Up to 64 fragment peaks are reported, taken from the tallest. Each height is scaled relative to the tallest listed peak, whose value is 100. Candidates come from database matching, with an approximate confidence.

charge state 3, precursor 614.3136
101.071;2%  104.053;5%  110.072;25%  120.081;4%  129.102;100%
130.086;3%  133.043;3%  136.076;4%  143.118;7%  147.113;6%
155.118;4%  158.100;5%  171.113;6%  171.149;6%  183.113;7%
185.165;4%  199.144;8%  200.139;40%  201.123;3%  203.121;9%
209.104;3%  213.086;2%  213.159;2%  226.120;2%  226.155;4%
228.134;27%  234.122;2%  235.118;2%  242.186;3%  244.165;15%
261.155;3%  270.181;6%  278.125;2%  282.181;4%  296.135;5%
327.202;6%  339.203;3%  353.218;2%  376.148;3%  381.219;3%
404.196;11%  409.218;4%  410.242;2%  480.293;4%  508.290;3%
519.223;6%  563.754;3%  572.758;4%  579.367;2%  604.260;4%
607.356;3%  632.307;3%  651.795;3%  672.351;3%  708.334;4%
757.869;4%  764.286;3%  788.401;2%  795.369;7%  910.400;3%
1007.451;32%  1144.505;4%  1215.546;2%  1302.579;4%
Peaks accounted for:
| m/z | ion |
|---|---|
| 147.113 | y1 +K |
| 244.165 | y2 +P |
| 404.196 | y3 +C[Carbamidomethyl] |
| 519.223 | y4 +D |
| 632.307 | y5 +I |
| 795.369 | y6 +Y |
| 910.400 | y7 +D |
| 1007.451 | y8 +P |
| 1144.505 | y9 +H |
| 572.758 | y9++ |
| 1215.546 | y10 +A |
| 1302.579 | y11 +S |
| 651.795 | y11++ |
| 708.334 | y12++ +I |
| 757.869 | y13++ +V |
| 228.134 | b2 +[Carbamidomethyl]-VA |
| 327.202 | b3 +V |
| 130.086 | y1-NH3 |
| 226.155 | y2-H2O |
| 563.754 | y9-H2O++ |
| 129.102 | a1 |
| 200.139 | a2 |
| 143.118 | int(AV-CO) |
| 171.113 | int(AV) |
| 171.149 | int(VV-CO) |
| 183.113 | int(IS-H2O) |
| 185.165 | int(VI-CO) |
| 199.144 | int(VV) |
| 201.123 | int(IS) |
| 209.104 | int(AH) |
| 213.086 | int(PD) |
| 213.159 | int(VI) |
| 235.118 | int(HP) |
| 270.181 | int(AVV) |
| 278.125 | int(SAH-H2O) |
| 296.135 | int(SAH) |
| 376.148 | int(PDY) |
| 409.218 | int(ISAH) |
| 604.260 | int(PDYID) |
| 110.072 | imm H |
| 133.043 | imm C(cam) |
| 136.076 | imm Y |
Candidate peptides: {"[Carbamidomethyl]-VAVVISAHPDYIDC[Carbamidomethyl]PK": "moderate, 70%"}
Precursor neutral mass: 1839.919 Da

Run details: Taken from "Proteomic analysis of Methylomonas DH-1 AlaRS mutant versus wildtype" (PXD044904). Species sampled: Methylomonas sp. Protease: trypsin. Data were collected with HCD fragmentation on Q Exactive Plus.